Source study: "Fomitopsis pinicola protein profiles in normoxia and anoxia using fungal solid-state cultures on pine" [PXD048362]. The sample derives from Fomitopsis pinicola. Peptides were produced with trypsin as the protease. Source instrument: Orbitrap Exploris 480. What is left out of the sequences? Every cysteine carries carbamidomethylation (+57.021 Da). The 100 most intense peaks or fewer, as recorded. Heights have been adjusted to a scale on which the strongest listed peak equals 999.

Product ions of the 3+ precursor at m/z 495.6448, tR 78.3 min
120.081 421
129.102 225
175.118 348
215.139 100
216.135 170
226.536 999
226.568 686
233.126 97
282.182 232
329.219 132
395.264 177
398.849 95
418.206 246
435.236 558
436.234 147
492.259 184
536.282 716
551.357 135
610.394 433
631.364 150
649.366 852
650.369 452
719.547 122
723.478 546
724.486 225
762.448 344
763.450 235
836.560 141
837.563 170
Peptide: SKIPLALILTPYR, probability 50% / SKLPLALILTPYR, probability 50%
Neutral mass: 1483.913 Da
Ion assignments (top candidate): 175.12 is y1; 215.14 is int. LT; 216.14 is b2; 282.18 is int. PLA; 329.22 is b3; 395.26 is int. IPLA; 418.21 is y3-17; 435.24 is y3; 536.28 is y4; 610.39 is b6; 631.36 is y5-18; 649.37 is y5; 650.37 is y5 13C; 723.48 is b7; 724.49 is b7 13C; 762.45 is y6; 763.45 is y6 13C; 836.56 is b8